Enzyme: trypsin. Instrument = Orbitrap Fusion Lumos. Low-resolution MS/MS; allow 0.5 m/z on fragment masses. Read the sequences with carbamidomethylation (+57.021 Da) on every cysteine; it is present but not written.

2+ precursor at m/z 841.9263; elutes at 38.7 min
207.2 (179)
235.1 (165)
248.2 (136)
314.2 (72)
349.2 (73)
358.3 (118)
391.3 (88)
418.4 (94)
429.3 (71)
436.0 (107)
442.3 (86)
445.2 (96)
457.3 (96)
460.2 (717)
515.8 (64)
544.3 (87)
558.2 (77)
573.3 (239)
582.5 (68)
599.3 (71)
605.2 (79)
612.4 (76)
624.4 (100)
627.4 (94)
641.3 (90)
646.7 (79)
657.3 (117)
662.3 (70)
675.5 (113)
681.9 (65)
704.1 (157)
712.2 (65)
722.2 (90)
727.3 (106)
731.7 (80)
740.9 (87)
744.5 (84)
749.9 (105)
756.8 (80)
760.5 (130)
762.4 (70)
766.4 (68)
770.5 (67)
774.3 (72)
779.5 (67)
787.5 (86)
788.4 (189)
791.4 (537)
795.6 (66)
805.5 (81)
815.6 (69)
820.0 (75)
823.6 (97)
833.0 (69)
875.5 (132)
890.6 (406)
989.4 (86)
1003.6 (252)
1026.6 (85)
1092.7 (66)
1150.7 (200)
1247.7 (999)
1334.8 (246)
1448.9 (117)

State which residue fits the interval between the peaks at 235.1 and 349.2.
Delta = 114.1; match: asparagine (N) (residue mass 114.0).

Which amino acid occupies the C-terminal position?
That is lysine (K).

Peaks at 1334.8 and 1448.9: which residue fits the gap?
Observed difference: 114.1. Matching residue: asparagine (N). Residue mass: 114.0.

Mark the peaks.
y2 = 248.2, y4 = 460.2, y5 = 573.3, y7 = 791.4, y8 = 890.6, y9 = 1003.6, y10 = 1150.7, y11 = 1247.7, y11++ = 624.4, y12 = 1334.8, y13 = 1448.9, b2 = 235.1, b3 = 349.2, y4-H2O = 442.3, b4-H2O = 418.4, b6-H2O = 662.3, b8-NH3 = 875.5, a2 = 207.2, precursor-H2O++ = 833.0

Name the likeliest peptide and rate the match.
- AYNSPFLVSMLPDTK | very strong, 99%